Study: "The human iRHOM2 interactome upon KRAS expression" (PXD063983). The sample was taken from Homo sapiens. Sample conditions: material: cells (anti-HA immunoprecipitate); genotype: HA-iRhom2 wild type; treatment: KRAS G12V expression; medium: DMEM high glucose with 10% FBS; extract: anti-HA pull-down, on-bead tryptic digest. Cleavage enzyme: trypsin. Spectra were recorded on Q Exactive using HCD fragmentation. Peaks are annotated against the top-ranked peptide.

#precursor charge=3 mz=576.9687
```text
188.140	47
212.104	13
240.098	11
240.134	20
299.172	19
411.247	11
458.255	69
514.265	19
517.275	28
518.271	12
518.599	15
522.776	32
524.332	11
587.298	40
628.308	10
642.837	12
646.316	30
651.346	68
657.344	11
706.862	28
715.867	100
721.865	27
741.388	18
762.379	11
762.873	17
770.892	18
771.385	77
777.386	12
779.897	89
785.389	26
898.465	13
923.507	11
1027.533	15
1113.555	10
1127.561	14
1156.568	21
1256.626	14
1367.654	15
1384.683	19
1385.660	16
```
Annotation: 517.275: y4, 646.316: y5 +E, 458.255: y7²⁺ +LR, 522.776: y8²⁺ +E, 587.298: y9²⁺ +E, 651.346: y10²⁺ +K, 715.867: y11²⁺ +E, 779.897: y12²⁺ +Q, 299.172: b2 +(cam)-LQ, 628.308: y5-H2O, 785.389: y6-NH3, 514.265: y8-NH3²⁺, 1156.568: y9-NH3, 642.837: y10-NH3²⁺, 706.862: y11-H2O²⁺, 770.892: y12-H2O²⁺, 771.385: y12-NH3²⁺
What it could be: {"(cam)-LQEKEELRELNDR": "probable"}
Modifications: carbamidomethylation on the N-terminus
Chemical formula: C71H121N23O27
Calculated monoisotopic mass: 1727.8802 Da
Precursor mass error: +2.3 ppm
Bonds covered: 8 of 12
Precursor neutral mass: 1727.884 Da
Residues the ladder does not order: L7-R8, L10-R13